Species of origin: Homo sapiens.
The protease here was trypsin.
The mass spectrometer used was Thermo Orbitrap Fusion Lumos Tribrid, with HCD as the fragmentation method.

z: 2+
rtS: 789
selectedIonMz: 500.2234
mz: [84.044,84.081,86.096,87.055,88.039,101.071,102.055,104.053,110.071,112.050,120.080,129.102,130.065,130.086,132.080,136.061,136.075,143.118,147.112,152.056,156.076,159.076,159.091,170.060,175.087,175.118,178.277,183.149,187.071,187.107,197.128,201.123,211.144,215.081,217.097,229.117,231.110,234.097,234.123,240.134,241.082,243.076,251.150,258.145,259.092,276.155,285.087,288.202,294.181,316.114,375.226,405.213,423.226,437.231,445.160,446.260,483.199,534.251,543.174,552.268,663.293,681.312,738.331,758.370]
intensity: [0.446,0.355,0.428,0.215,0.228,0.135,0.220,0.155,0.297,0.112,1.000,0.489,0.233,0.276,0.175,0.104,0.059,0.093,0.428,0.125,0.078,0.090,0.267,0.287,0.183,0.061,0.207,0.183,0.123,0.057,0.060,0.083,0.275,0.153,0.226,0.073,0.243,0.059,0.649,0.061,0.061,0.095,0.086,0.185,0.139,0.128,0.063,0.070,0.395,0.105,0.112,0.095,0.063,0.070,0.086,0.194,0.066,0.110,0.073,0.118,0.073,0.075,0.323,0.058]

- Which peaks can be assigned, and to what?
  [(84.044, "Imm-E-H2O"), (84.081, "Imm-K-NH3"), (87.055, "a1"), (102.055, "Imm-E"), (120.080, "Imm-F"), (129.102, "y1-H2O"), (130.086, "y1-NH3"), (147.112, "y1"), (234.123, "a2"), (294.181, "y2"), (316.114, "internal GEE"), (405.213, "y3-H2O"), (423.226, "y3"), (445.160, "internal GEEE"), (534.251, "y4-H2O"), (552.268, "y4"), (663.293, "y5-H2O"), (681.312, "y5"), (738.331, "y6")]

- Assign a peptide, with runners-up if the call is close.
  * NFGEEEFK (almost certain)

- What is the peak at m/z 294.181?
  m/z 294.181 is y2: the last 2 residues (FK), charge 1+.